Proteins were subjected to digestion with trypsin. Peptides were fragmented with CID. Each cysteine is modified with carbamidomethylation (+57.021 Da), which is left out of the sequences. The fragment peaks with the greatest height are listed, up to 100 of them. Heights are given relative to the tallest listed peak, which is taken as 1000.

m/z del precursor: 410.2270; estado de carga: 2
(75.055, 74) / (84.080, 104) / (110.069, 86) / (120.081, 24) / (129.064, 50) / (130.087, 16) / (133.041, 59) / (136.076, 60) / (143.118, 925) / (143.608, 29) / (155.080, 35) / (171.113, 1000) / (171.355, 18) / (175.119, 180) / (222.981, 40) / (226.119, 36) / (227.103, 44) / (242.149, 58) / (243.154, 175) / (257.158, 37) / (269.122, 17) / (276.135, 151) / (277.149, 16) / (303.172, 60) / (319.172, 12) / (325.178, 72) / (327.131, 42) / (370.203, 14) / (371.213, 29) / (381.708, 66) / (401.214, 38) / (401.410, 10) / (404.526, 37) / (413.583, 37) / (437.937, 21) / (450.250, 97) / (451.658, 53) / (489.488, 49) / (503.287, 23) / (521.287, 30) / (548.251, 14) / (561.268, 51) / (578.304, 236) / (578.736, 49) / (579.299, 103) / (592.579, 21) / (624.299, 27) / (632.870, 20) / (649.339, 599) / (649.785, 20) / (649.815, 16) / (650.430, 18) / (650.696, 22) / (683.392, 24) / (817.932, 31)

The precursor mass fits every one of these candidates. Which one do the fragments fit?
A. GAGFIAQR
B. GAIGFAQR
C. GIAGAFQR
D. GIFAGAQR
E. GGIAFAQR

Option C. A count of matched b and y ions gives 3 for A, 6 for B, 10 for C, 5 for D and 3 for E.

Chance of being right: 0.99
Assigned peaks:
mz,ion
175.12,y1
303.17,y2
450.25,y3
521.29,y4
578.30,y5
649.34,y6
325.18,y6++
171.11,b2
242.15,b3
370.20,b5
561.27,y5-NH3
143.12,a2
401.21,prec-H2O++
129.06,int(AG)
276.14,int(FQ)
120.08,F immonium